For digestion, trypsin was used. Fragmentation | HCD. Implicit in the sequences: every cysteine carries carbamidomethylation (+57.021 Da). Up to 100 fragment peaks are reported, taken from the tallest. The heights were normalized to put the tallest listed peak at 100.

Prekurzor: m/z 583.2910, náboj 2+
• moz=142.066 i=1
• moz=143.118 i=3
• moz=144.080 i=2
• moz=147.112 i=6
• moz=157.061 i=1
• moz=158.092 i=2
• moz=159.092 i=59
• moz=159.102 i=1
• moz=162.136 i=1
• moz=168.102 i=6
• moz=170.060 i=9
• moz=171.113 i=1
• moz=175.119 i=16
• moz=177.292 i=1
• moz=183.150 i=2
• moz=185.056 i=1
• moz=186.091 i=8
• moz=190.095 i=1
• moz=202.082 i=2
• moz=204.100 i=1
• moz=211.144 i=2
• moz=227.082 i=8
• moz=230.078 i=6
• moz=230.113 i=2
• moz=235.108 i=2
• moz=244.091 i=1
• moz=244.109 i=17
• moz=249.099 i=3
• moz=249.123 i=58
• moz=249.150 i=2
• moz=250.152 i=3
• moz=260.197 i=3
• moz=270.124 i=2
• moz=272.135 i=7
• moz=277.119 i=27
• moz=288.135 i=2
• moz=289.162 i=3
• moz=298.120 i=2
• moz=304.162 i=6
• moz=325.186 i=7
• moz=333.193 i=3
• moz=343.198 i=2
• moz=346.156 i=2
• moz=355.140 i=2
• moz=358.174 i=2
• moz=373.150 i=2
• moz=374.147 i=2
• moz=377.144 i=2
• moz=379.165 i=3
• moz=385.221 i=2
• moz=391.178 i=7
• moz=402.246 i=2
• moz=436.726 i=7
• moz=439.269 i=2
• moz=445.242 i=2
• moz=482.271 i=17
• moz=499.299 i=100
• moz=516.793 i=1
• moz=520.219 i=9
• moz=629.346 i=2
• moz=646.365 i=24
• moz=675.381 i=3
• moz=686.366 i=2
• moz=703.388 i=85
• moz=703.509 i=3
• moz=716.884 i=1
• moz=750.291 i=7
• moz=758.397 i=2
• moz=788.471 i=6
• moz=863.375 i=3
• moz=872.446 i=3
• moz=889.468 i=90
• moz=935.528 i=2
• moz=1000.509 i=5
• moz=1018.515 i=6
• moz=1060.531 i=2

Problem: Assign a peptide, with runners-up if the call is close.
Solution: FEWGFPLNR
Est. probability: 99%

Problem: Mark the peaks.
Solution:
  175.119 y1
  289.162 y2
  402.246 y3
  499.299 y4
  250.152 y4++
  646.365 y5
  703.388 y6
  889.468 y7
  445.242 y7++
  1018.515 y8
  277.119 b2
  520.219 b4
  158.092 y1-NH3
  272.135 y2-NH3
  385.221 y3-NH3
  482.271 y4-NH3
  629.346 y5-NH3
  686.366 y6-NH3
  872.446 y7-NH3
  436.726 y7-NH3++
  1000.509 y8-H2O
  249.123 a2
  183.150 PL-CO internal
  211.144 PL internal
  244.109 WG internal
  325.186 PLN internal
  355.140 EWG-H2O internal
  373.150 EWG internal
  391.178 WGF internal
  159.092 imm(W)

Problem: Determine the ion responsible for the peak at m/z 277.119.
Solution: m/z 277.119, ion b2, the first 2 residues (FE), charge 1+.

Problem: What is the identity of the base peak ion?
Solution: Identity of m/z 499.299: y4 - the last 4 residues (PLNR), charge 1+.